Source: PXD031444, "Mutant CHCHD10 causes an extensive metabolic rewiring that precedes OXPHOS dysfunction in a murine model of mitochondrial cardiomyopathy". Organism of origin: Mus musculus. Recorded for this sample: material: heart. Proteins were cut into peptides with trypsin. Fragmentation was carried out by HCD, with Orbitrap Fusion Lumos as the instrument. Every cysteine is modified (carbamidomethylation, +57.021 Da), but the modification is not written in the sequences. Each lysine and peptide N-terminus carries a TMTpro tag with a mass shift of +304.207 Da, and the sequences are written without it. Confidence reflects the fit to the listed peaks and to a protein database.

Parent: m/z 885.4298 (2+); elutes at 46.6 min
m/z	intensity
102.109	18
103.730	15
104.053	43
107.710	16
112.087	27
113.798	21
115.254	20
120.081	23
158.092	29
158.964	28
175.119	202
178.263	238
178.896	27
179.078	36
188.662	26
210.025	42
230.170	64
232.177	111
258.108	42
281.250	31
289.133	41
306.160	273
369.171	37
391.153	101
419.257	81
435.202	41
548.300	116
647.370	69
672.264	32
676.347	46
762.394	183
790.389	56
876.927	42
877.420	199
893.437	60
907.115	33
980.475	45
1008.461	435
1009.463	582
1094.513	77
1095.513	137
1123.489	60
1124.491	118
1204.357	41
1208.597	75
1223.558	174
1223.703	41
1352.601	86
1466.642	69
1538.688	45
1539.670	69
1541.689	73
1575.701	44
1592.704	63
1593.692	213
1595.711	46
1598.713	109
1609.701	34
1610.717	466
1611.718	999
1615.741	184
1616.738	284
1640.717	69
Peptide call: NEVDMSNIQEMR
Confidence: confident, 99%
PTMs: only the fixed ones
Theoretical neutral mass: 1768.8409 Da
Explained intensity: 29%
Bond coverage: 10 of 11
Observed mass: 1768.845 Da
Residues whose order the peaks leave open: I8-Q9
Peak labels: 1008.46 (y8), 306.16 (y2), 175.12 (y1), 877.42 (y7), 762.39 (b4), 548.30 (b2), 419.26 (b1), 1094.51 (b7), 647.37 (b3), 893.44 (b5), 1123.49 (y9), 790.39 (y6), 676.35 (y5), 980.48 (b6), 104.05 (immonium M), 435.20 (y3), 289.13 (y2-NH3), 158.09 (y1-NH3), 112.09 (immonium R-NH3)